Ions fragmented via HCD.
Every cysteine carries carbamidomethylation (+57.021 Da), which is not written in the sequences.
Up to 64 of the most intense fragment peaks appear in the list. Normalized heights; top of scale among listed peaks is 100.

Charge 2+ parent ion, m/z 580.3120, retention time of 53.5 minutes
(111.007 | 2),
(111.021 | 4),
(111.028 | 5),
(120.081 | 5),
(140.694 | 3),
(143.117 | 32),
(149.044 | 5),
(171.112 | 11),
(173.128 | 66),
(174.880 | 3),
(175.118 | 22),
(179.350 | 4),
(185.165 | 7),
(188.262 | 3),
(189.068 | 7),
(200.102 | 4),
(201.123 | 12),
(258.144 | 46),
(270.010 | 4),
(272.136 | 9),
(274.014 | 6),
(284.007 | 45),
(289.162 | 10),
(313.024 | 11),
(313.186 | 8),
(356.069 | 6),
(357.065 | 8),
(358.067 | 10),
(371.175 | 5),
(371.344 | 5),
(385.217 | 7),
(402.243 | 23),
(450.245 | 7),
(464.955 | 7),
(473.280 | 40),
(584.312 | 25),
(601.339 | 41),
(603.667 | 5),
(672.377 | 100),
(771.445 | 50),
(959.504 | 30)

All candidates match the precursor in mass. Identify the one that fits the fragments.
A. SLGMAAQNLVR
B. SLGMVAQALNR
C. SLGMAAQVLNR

Option: B; peptide: SLGMVAQALNR. Ion matches (b and y): 5 for A, 10 for B and 7 for C.

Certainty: almost certain
Fragment ions:
ion	m/z
y1	175.118
y2	289.162
y3	402.243
y4	473.280
y5	601.339
y6	672.377
y7	771.445
y9	959.504
b2	201.123
b3	258.144
y2-NH3	272.136
y3-NH3	385.217
y5-NH3	584.312
b4-H2O	371.175
a2	173.128
LG-CO internal	143.117
LG internal	171.112
GM internal	189.068
AQ internal	200.102
QAL internal	313.186